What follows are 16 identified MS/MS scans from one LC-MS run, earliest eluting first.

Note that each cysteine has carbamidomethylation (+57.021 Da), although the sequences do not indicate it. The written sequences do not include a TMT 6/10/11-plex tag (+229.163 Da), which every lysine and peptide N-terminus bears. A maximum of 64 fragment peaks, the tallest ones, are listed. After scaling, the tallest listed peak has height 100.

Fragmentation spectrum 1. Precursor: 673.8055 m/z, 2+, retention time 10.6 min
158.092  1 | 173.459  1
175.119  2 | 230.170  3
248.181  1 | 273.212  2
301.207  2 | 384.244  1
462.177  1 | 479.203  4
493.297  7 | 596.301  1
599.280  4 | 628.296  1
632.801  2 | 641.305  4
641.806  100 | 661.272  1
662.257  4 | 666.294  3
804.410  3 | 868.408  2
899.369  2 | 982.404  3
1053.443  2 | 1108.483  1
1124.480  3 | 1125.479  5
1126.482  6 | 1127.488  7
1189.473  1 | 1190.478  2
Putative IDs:
#1 AM(+15.99)YQECGSR [0.90]
Calculated mass: 1345.5958 Da | Measured neutral mass: 1345.596 Da
Peaks accounted for: 641.806 precursor-CH4SO^2; 479.203 y4; 982.404 y8-CH4SO; 804.410 b5-CH4SO; 230.170 tag ion; 301.207 b1; 899.369 y7; 273.212 a1; 175.119 y1; 868.408 b5; 384.244 b2-CH4SO; 158.092 y1-NH3; 462.177 y4-NH3

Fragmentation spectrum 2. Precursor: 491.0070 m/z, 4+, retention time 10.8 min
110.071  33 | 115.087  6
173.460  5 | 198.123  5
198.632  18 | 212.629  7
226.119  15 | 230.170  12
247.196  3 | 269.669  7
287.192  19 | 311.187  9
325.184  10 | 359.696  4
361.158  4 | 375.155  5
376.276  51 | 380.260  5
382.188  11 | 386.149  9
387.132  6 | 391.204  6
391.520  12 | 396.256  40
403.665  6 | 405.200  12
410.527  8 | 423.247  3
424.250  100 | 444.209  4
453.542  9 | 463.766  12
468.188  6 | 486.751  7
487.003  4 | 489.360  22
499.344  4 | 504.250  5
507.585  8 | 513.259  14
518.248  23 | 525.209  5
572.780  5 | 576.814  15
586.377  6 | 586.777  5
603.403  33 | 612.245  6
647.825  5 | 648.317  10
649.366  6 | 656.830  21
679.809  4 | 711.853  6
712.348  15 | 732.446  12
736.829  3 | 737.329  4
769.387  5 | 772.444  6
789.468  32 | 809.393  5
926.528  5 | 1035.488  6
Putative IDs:
#1 GHPQCPEHGENLK [0.99]
Calculated mass: 1959.9991 Da | Measured neutral mass: 1959.999 Da
Peaks accounted for: 424.250 b2; 376.276 y1; 396.256 a2; 603.403 y3; 110.071 immonium H; 789.468 y5; 518.248 b7^2; 489.360 y2; 656.830 y9^2; 287.192 b1; 226.119 PQ internal; 712.348 y10-NH3^2; 576.814 y8^2; 513.259 y11^3; 405.200 b5^2; 391.520 b8^3; 230.170 tag ion; 732.446 y4; 463.766 y6^2; 648.317 y9-NH3^2; 325.184 b4^2; 453.542 b10^3; 386.149 PQC internal; 410.527 b9^3; 212.629 b2^2; 486.751 precursor-NH3^4; 1035.488 b7; 612.245 PQCPE internal; 649.366 b4; 387.132 CPE internal; 772.444 y5-NH3; 711.853 y10-H2O^2; 586.377 y3-NH3; 647.825 y9-H2O^2; 926.528 y6; 769.387 y11^2; 809.393 b5; 586.777 b8^2; 198.123 PQ-CO internal; 487.003 precursor-NH3^4 iso1; 679.809 b10^2; 737.329 b11^2 iso1; 736.829 b11^2

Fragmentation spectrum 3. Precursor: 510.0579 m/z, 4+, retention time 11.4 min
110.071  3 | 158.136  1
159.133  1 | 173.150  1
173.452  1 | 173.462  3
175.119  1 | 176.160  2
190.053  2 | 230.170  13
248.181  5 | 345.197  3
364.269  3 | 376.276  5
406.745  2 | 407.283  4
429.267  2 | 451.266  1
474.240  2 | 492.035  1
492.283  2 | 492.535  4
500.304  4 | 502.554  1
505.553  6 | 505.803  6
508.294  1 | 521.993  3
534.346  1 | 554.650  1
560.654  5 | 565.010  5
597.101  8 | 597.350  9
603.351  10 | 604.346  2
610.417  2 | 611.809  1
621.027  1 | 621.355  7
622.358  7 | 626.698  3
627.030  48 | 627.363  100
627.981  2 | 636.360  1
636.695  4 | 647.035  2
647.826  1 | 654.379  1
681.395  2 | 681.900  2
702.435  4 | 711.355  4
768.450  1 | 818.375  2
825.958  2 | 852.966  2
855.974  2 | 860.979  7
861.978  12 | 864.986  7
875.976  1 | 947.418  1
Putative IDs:
#1 DEQSEEKKK [0.90]
Calculated mass: 2036.1925 Da | Measured neutral mass: 2036.202 Da
Peaks accounted for: 230.170 tag ion; 505.553 precursor-H2O^4; 505.803 precursor-NH3^4; 565.010 y8^3; 376.276 y1; 407.283 y4^3; 521.993 y7^3; 345.197 b1; 364.269 y3^3; 818.375 b5; 474.240 b2; 610.417 y4^2; 554.650 b8^3; 947.418 b6

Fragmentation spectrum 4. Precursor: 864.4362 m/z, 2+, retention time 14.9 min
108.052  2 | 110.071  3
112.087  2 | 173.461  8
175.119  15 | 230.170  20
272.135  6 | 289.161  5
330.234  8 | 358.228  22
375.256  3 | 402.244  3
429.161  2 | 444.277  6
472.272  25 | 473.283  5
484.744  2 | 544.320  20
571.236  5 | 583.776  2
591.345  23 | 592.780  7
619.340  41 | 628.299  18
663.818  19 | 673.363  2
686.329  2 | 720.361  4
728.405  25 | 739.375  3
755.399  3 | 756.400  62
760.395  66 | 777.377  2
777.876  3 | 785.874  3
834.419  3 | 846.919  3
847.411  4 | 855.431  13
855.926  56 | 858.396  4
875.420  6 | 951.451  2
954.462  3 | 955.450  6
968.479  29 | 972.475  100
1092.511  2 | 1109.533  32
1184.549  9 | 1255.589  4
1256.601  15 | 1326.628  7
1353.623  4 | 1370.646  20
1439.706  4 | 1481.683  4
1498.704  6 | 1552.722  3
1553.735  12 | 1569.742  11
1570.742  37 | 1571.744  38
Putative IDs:
#1 QNFHPDSEAAINR [0.99]
Calculated mass: 1726.8590 Da | Measured neutral mass: 1726.858 Da
Peaks accounted for: 972.475 y9; 760.395 y7; 756.400 b4; 855.926 precursor-NH3^2; 619.340 b3; 1109.533 y10; 968.479 b6; 728.405 a4; 472.272 b2; 591.345 a3; 358.228 b1; 1370.646 y12; 544.320 y5; 230.170 tag ion; 663.818 b10^2; 628.299 b9^2; 175.119 y1; 1256.601 y11; 855.431 precursor-H2O^2; 1184.549 b8; 330.234 a1; 592.780 b8^2; 1326.628 b10; 875.420 y8; 272.135 y2-NH3; 444.277 a2; 955.450 y9-NH3; 473.283 y4; 571.236 PDSEAA internal; 289.161 y2; 858.396 y8-NH3; 1353.623 y12-NH3; 720.361 b11^2; 1439.706 b11; 1255.589 b9; 402.244 y3; 739.375 b4-NH3; 777.876 b12^2 iso1; 954.462 y9-H2O; 110.071 immonium H; 484.744 b6^2; 1092.511 y10-NH3; 777.377 b12^2; 583.776 b8-H2O^2; 673.363 y6; 112.087 immonium R-NH3; 951.451 b6-NH3; 429.161 PDSE internal

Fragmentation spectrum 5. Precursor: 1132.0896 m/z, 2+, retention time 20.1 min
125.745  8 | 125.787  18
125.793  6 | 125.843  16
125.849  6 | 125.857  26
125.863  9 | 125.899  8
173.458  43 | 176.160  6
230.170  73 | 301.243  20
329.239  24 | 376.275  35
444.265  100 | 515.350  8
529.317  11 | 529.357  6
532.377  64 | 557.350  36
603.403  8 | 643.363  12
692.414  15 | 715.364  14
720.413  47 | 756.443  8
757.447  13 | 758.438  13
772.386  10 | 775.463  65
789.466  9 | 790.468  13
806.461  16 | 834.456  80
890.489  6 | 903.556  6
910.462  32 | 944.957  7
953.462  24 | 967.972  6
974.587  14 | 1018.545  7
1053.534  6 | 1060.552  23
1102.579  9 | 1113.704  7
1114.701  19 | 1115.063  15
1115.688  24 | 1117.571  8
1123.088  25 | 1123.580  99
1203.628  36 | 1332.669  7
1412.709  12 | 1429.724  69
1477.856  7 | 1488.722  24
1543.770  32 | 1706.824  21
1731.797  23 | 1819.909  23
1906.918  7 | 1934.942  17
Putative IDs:
#1 VDLYNPEGQQDQDRK [0.99]
Calculated mass: 2262.1646 Da | Measured neutral mass: 2262.165 Da
Peaks accounted for: 444.265 b2; 1123.580 precursor-NH3^2; 834.456 b5; 230.170 tag ion; 1429.724 y10; 775.463 y4; 532.377 y2; 720.413 b4; 1203.628 y8; 557.350 b3; 376.275 y1; 1543.770 y11; 910.462 y13^2; 1123.088 precursor-H2O^2; 1488.722 b11; 329.239 b1; 1060.552 b7; 1819.909 y13; 1731.797 b13; 1706.824 y12; 301.243 a1; 1934.942 y14; 806.461 a5; 692.414 a4; 715.364 y10^2; 758.438 y4-NH3; 757.447 y4-H2O; 1412.709 y10-NH3; 772.386 y11^2; 515.350 y2-NH3; 1117.571 b8; 1332.669 y9; 1018.545 y6; 967.972 y14^2; 890.489 y5; 529.357 a3

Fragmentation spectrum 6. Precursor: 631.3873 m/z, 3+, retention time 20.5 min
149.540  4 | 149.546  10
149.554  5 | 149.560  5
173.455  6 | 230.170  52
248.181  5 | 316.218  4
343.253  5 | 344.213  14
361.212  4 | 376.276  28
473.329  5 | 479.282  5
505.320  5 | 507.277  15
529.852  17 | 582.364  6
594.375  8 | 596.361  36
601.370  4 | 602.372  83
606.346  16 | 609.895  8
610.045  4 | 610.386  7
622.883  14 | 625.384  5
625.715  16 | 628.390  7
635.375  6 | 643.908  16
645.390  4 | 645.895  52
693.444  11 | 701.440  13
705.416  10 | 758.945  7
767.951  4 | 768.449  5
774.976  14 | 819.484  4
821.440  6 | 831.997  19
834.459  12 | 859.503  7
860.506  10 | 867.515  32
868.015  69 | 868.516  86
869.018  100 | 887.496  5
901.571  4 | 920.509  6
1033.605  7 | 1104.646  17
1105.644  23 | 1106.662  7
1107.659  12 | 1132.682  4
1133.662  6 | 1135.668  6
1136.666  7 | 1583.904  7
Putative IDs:
#1 NYVVEKVPEK [0.99]
Calculated mass: 1891.1387 Da | Measured neutral mass: 1891.140 Da
Peaks accounted for: 602.372 y3; 230.170 tag ion; 645.895 b7^2; 596.361 b6^2; 376.276 y1; 529.852 y5^2; 643.908 y7^2; 625.715 precursor-NH3^3; 606.346 b3; 507.277 b2; 344.213 b1; 774.976 y9^2; 701.440 y4; 834.459 b5; 693.444 y8^2; 705.416 b4; 594.375 y6^2; 758.945 b9^2; 479.282 a2; 505.320 y2; 625.384 precursor-H2O^3; 316.218 a1

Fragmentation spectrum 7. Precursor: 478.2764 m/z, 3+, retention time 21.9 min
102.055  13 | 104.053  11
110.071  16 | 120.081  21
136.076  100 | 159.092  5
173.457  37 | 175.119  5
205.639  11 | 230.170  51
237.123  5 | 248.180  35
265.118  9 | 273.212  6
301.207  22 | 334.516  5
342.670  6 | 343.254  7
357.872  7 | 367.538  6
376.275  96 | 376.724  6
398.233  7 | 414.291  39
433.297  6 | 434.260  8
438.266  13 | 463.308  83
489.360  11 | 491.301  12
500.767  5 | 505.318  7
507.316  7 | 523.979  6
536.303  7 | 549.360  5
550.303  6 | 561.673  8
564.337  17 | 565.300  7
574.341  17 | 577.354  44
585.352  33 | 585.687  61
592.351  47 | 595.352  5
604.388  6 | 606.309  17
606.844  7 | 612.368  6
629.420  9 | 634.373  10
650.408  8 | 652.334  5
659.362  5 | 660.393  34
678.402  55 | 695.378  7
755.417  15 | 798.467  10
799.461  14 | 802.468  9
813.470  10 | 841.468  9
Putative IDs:
#1 ALYTYESK [0.99]
Calculated mass: 1431.8015 Da | Measured neutral mass: 1431.807 Da
Peaks accounted for: 136.076 immonium Y; 376.275 y1; 463.308 y2; 678.402 b4; 230.170 tag ion; 592.351 y3; 577.354 b3; 414.291 b2; 660.393 b4-H2O; 301.207 b1; 574.341 y3-H2O; 755.417 y4; 102.055 immonium E; 813.470 a5; 841.468 b5; 265.118 YT internal; 650.408 a4; 273.212 a1; 549.360 a3; 237.123 YT-CO internal

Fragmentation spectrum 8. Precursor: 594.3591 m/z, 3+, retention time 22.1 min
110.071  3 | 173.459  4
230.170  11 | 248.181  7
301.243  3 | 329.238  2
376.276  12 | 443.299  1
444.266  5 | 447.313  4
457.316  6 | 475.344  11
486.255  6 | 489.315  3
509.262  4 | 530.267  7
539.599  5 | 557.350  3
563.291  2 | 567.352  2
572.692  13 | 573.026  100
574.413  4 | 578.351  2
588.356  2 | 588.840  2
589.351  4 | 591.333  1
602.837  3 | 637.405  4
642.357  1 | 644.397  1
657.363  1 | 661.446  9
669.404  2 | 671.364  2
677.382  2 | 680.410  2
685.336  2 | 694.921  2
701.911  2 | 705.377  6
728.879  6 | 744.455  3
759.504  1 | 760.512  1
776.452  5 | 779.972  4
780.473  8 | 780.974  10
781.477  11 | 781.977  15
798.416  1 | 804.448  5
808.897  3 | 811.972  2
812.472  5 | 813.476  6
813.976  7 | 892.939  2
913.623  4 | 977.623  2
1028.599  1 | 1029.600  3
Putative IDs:
#1 VDFNVPM(+15.99)KK [0.90]
Calculated mass: 1780.0526 Da | Measured neutral mass: 1780.055 Da
Peaks accounted for: 573.026 precursor-CH4SO^3; 376.276 y1; 230.170 tag ion; 705.377 b4; 457.316 y4-CH4SO^2; 444.266 b2; 804.448 b5; 776.452 a5; 913.623 y4-CH4SO; 637.405 y7-CH4SO^2; 489.315 y4^2; 301.243 a1; 329.238 b1; 677.382 a4; 669.404 y7^2; 588.356 precursor-H2O^3; 977.623 y4; 591.333 b3

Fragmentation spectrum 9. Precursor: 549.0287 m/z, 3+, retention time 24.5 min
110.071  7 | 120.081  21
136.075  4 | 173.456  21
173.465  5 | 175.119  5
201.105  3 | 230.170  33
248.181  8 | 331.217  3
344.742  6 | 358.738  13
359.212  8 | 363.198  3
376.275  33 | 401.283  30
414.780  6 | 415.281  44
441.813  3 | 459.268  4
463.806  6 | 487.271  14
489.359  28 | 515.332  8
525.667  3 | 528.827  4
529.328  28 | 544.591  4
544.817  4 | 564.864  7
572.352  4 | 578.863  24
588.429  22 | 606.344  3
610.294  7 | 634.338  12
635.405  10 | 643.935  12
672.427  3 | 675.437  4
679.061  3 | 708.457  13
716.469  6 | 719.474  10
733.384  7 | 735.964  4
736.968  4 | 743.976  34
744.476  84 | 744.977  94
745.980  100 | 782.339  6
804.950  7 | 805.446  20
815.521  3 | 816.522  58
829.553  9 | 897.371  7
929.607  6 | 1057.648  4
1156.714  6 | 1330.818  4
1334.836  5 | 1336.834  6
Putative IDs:
#1 EKLPMVLK [0.99]
Calculated mass: 1644.0617 Da | Measured neutral mass: 1644.064 Da
Peaks accounted for: 816.522 y5; 415.281 b3^2; 230.170 tag ion; 376.275 y1; 489.359 y2; 529.328 b5^2; 578.863 b6^2; 588.429 y3; 358.738 b2^2; 643.935 y7^2; 635.405 b7^2; 719.474 y4; 829.553 b3; 359.212 b1; 1156.714 b6; 929.607 y6; 716.469 b2; 463.806 b4^2; 1057.648 b5; 331.217 a1

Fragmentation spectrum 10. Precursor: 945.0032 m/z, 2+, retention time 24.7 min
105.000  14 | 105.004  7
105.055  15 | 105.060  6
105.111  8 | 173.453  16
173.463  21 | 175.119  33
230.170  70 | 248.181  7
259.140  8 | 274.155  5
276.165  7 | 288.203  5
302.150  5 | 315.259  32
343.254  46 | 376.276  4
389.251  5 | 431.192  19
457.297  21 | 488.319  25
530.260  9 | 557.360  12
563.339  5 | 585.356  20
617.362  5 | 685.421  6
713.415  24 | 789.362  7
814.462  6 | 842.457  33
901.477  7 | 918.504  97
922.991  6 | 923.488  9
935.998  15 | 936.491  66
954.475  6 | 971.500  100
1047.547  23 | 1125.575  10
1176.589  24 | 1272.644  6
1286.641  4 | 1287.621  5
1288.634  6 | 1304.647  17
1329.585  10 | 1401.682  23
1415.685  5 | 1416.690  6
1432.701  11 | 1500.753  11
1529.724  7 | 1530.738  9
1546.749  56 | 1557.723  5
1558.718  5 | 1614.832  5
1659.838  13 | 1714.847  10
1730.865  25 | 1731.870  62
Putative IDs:
#1 INQQEEPGFEVITR [0.99]
Calculated mass: 1887.9893 Da | Measured neutral mass: 1887.992 Da
Peaks accounted for: 971.500 b6; 918.504 y8; 230.170 tag ion; 936.491 precursor-NH3^2; 1546.749 y13; 343.254 b1; 842.457 b5; 175.119 y1; 315.259 a1; 488.319 y4; 1176.589 y10; 713.415 b4; 1047.547 y9; 1401.682 b10; 457.297 b2; 585.356 b3; 431.192 EPGF internal; 1304.647 y11; 935.998 precursor-H2O^2; 557.360 a3; 1500.753 b11; 1432.701 y12; 1125.575 b8; 1530.738 y13-NH3 iso1; 530.260 PGFEV internal; 259.140 y2-NH3; 276.165 y2; 901.477 y8-NH3; 1529.724 y13-NH3; 814.462 a5; 1272.644 b9; 954.475 b6-NH3; 685.421 a4; 1416.690 y12-NH3 iso1; 1288.634 y11-NH3 iso1; 389.251 y3; 1287.621 y11-NH3; 1415.685 y12-NH3; 302.150 PGF internal; 617.362 y5; 1286.641 y11-H2O

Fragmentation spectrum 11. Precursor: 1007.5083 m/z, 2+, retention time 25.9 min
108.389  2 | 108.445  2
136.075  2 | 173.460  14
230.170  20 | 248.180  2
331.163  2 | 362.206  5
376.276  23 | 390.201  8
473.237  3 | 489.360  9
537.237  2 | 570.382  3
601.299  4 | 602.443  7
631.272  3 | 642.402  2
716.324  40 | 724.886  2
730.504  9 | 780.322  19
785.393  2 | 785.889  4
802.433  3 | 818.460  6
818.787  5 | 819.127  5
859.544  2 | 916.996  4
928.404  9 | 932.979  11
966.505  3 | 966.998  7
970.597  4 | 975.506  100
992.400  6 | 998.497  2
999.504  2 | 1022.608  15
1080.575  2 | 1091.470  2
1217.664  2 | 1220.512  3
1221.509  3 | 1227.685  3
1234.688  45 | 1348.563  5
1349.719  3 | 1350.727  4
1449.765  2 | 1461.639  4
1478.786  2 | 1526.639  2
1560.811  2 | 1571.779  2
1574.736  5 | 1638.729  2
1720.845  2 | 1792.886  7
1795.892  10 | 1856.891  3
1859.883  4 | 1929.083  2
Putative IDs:
#1 CM(+15.99)QDPDYEQLLK [0.99]
Calculated mass: 2012.9953 Da | Measured neutral mass: 2013.002 Da
Peaks accounted for: 975.506 precursor-CH4SO^2; 1234.688 y8; 716.324 b4-CH4SO; 376.276 y1; 230.170 tag ion; 780.322 b4; 1022.608 y6; 489.360 y2; 928.404 b6-CH4SO; 730.504 y4; 390.201 b1; 602.443 y3; 992.400 b6; 362.206 a1; 1348.563 b9-CH4SO; 1574.736 b11-CH4SO; 1350.727 y9 iso1; 601.299 b3-CH4SO; 1221.509 b8-CH4SO iso1; 1220.512 b8-CH4SO; 1349.719 y9; 473.237 b2-CH4SO; 136.075 immonium Y; 1091.470 b7-CH4SO; 1560.811 y11-CH4SO; 859.544 y5; 537.237 b2; 998.497 precursor-H2O^2; 1217.664 y8-NH3; 1638.729 b11

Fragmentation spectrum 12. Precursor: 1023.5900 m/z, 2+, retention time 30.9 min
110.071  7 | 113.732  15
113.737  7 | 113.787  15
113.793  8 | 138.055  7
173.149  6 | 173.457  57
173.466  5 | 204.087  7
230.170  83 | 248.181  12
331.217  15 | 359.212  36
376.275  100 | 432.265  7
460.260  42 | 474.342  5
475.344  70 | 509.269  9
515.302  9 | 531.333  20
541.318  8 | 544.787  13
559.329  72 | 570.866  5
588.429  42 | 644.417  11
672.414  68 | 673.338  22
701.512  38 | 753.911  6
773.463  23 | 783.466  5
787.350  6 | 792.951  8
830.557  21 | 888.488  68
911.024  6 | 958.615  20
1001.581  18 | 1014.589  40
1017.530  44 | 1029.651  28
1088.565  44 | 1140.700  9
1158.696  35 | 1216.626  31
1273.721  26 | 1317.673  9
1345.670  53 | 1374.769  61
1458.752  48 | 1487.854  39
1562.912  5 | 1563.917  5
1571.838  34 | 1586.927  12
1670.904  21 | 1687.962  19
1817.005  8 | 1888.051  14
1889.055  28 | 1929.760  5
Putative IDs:
#1 ETVITDEAQELIVK [0.99]
Calculated mass: 2045.1662 Da | Measured neutral mass: 2045.165 Da
Peaks accounted for: 376.275 y1; 230.170 tag ion; 559.329 b3; 475.344 y2; 888.488 b6; 672.414 b4; 1374.769 y10; 1345.670 b10; 1458.752 b11; 1017.530 b7; 1088.565 b8; 588.429 y3; 460.260 b2; 1014.589 precursor-H2O^2; 1487.854 y11; 701.512 y4; 359.212 b1; 1158.696 y8; 1571.838 b12; 1216.626 b9; 1029.651 y7; 1273.721 y9; 773.463 b5; 1670.904 b13; 830.557 y5; 958.615 y6; 531.333 a3; 1687.962 y13; 331.217 a1; 1586.927 y12; 644.417 a4; 1317.673 a10; 541.318 b3-H2O; 432.265 a2

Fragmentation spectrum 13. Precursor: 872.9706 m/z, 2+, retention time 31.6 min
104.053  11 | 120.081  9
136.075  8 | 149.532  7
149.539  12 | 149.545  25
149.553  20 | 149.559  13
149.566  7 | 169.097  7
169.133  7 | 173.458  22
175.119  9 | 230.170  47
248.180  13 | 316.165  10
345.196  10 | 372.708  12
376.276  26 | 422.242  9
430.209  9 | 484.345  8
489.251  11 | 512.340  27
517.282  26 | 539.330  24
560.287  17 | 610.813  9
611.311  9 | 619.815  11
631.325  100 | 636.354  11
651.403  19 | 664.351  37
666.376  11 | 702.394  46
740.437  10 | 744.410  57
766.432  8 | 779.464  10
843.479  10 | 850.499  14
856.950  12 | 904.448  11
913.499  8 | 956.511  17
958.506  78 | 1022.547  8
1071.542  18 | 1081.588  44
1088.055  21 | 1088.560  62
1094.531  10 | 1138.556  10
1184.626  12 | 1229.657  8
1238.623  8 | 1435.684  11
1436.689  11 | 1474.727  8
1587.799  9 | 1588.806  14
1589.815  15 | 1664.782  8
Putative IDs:
#1 DTAFPAFDFQK [0.99]
Calculated mass: 1743.9238 Da | Measured neutral mass: 1743.927 Da
Peaks accounted for: 230.170 tag ion; 1081.588 y7; 664.351 b4; 517.282 b3; 376.276 y1; 651.403 y3; 636.354 a4; 345.196 b1; 1094.531 b8; 120.081 immonium F; 913.499 y5; 766.432 y4

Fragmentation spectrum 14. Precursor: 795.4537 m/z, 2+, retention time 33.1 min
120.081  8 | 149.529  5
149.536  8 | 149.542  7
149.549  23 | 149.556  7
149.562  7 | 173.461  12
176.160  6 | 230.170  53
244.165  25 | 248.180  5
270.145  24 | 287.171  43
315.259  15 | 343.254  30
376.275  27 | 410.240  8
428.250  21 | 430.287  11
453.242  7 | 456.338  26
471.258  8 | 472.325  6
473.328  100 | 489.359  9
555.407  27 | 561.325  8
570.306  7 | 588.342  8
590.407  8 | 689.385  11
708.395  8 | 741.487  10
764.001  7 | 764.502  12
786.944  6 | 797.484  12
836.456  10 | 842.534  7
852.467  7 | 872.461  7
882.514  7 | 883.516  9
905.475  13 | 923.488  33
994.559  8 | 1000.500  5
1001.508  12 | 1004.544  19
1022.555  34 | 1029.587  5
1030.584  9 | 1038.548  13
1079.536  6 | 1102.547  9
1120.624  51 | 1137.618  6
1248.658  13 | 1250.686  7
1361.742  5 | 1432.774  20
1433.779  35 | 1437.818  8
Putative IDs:
#1 LSMFYETLK [0.99]
Calculated mass: 1588.8940 Da | Measured neutral mass: 1588.893 Da
Peaks accounted for: 230.170 tag ion; 343.254 b1; 376.275 y1; 315.259 a1; 430.287 b2; 489.359 y2; 561.325 b3; 120.081 immonium F; 590.407 y3; 708.395 b4; 882.514 y5; 786.944 precursor-NH3^2; 1000.500 b6; 1029.587 y6

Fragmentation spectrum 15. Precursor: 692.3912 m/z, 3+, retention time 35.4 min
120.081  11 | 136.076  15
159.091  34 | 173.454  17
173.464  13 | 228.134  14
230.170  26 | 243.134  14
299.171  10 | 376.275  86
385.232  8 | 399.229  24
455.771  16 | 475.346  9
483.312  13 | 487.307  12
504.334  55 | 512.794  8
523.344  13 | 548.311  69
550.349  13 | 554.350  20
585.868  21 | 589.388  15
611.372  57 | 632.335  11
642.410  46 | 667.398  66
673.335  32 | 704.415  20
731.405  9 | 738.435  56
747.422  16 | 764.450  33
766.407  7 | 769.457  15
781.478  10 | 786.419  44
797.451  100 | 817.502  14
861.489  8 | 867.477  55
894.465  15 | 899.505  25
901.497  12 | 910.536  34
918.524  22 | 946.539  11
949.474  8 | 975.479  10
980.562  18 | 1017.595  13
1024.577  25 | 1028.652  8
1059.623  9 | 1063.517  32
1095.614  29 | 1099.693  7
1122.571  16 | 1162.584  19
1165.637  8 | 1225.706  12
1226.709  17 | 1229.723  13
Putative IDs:
#1 GPVAGWINALEAYQK [0.90]
Calculated mass: 2074.1617 Da | Measured neutral mass: 2074.152 Da
Peaks accounted for: 797.451 b6; 376.275 y1; 667.398 y3; 611.372 b5; 738.435 y4; 867.477 y5; 504.334 y2; 910.536 b7; 159.091 immonium W; 1095.614 b9; 230.170 tag ion; 1024.577 b8; 554.350 b4; 980.562 y6; 136.076 immonium Y; 769.457 a6; 228.134 IN internal; 243.134 LE internal; 483.312 b3; 487.307 y2-NH3; 299.171 INA internal; 1165.637 y8

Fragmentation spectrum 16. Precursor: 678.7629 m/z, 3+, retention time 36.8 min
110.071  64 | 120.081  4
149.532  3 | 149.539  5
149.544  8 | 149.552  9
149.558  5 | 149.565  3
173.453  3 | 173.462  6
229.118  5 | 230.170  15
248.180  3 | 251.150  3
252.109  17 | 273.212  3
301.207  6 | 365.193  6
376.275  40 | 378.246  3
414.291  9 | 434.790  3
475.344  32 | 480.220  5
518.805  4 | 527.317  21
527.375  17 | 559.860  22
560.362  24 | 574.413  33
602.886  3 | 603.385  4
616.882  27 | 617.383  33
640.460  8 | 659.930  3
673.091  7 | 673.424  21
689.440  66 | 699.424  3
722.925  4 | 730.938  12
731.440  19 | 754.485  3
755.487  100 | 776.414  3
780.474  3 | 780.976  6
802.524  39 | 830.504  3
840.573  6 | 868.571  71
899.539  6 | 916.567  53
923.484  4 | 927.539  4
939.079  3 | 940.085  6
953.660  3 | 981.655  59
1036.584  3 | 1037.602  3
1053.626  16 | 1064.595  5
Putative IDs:
#1 ALILDIIHNIDVVK [0.99]
Calculated mass: 2033.2654 Da | Measured neutral mass: 2033.267 Da
Peaks accounted for: 755.487 b5; 868.571 b6; 689.440 y4; 110.071 immonium H; 981.655 b7; 916.567 y6; 376.275 y1; 802.524 y5; 574.413 y3; 617.383 b9^2 iso1; 475.344 y2; 616.882 b9^2; 560.362 b8^2 iso1; 559.860 b8^2; 527.317 y7^2; 673.424 b10^2; 731.440 b11^2 iso1; 527.375 b3; 252.109 HN internal; 1053.626 y7; 230.170 tag ion; 730.938 b11^2; 414.291 b2; 640.460 b4; 673.091 precursor-NH3^3; 365.193 IHN internal; 899.539 y6-NH3; 780.976 b12^2 iso1; 301.207 b1; 840.573 a6; 229.118 LD internal; 480.220 HNID internal; 518.805 y7-NH3^2; 780.474 b12^2; 251.150 IH internal; 273.212 a1; 953.660 a7

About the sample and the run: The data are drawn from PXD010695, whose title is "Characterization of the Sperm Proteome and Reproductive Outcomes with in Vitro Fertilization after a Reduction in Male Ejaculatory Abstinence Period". The analysed material came from Homo sapiens. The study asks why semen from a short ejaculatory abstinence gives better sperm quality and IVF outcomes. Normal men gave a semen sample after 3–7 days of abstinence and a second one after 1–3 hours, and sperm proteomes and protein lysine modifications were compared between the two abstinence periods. Experimental condition: material: sperm from semen; clinical group: normal. Proteins were proteolysed with trypsin. Peptides were fragmented with HCD and the spectra were recorded on Orbitrap Fusion.